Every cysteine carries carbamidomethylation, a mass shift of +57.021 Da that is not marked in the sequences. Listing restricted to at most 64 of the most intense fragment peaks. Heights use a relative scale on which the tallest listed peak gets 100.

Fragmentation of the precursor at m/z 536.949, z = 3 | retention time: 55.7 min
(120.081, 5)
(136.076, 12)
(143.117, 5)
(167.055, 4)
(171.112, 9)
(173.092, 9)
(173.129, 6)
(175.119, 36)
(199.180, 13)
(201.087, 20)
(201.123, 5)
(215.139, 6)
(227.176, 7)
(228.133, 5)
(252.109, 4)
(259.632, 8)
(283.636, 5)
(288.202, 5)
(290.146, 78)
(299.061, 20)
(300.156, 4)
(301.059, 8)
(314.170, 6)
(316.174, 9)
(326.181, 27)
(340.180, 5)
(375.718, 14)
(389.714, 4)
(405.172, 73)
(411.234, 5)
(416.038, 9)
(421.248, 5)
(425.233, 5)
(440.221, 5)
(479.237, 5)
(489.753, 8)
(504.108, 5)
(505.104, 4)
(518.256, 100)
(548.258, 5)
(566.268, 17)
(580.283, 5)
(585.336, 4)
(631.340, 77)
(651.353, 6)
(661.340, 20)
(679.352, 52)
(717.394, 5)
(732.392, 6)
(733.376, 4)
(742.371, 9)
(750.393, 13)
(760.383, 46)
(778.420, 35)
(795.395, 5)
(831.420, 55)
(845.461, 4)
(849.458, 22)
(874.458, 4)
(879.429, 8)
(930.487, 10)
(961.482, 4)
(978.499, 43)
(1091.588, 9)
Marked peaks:
- 518.26: y4
- 290.15: y2
- 631.34: y5
- 405.17: y3
- 831.42: y7
- 679.35: b6
- 760.38: y6
- 978.50: b9
- 175.12: y1
- 778.42: b7
- 849.46: b8
- 201.09: internal-AE
- 661.34: b6-H2O
- 566.27: b5
- 199.18: internal-LI-CO
- 930.49: y8
- 742.37: y6-H2O
- 173.09: internal-AE-CO
- 316.17: y5^2
- 1091.59: b10
- 171.11: internal-VA
- 259.63: y4^2
- 489.75: b9^2
- 227.18: internal-LI
- 651.35: a6
- 314.17: internal-AEL
- 173.13: internal-SI-CO
- 479.24: b4
- 283.64: b5^2
- 143.12: internal-VA-CO
- 425.23: b8^2
- 228.13: b2
- 548.26: b5-H2O
- 201.12: internal-SI
- 340.18: b6^2
- 300.16: internal-VAE
- 961.48: b9-NH3
- 389.71: b7^2
- 252.11: internal-NH
Best match: VQNHSIVAELIDDR
Reliability: 99%
Elemental formula: C68H113N21O24; Theoretical neutral mass: 1607.8267 Da; Share of listed intensity explained: 81%; Backbone bonds with an ion: 11 of 13; Protein's organism: Synechocystis sp.

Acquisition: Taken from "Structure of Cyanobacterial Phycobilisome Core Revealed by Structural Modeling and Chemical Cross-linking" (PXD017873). The sample originates from Synechocystis sp. PCC 6803 substr. GT-S. The sample: treatment: BS3 chemical cross-linking. Enzyme used for proteolysis: trypsin. Instrument of acquisition: Q Exactive HF.